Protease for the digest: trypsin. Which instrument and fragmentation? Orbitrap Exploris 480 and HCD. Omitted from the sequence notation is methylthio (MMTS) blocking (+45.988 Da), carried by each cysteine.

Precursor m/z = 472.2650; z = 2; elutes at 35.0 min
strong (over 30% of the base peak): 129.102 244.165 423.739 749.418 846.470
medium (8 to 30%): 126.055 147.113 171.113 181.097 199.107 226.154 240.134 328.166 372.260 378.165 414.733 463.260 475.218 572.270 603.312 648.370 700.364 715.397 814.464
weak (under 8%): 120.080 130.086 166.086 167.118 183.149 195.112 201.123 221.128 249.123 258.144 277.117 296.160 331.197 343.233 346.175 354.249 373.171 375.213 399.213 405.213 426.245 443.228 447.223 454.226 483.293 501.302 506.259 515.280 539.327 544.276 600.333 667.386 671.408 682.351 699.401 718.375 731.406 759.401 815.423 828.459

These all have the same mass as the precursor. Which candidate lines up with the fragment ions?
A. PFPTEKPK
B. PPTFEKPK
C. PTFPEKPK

Answer B: PPTFEKPK.

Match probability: 99%
Peak identities:
  129.102 y1-H2O+
  244.165 y2+
  846.470 y7+
  423.739 y7++
  749.418 y6+
  603.312 int PTFEK
  475.218 int PTFE
  648.370 y5+
  700.364 b6+
  226.154 y2-H2O+
  199.107 int PT
  171.113 int PT-CO
  240.134 int EK-H2O
  147.113 y1+
  414.733 y7-H2O++
  372.260 y3+
  572.270 b5+
  463.260 p-H2O++
  181.097 int PT-H2O
  328.166 int PTF-H2O
  378.165 int TFE
  258.144 int EK
  501.302 y4+
  221.128 int TF-CO
  195.112 b2+
  249.123 int TF
  828.459 y7-H2O+
  120.080 imm. F
  731.406 y6-H2O+
  346.175 int PTF
  167.118 a2+
  277.117 int FE
  130.086 y1-NH3+
  405.213 int FEK
  443.228 b4+
  296.160 b3+
  399.213 b7++
  544.276 a5+
  506.259 int TFEK
  354.249 y3-H2O+
  375.213 y6++
  682.351 b6-H2O+
  483.293 y4-H2O+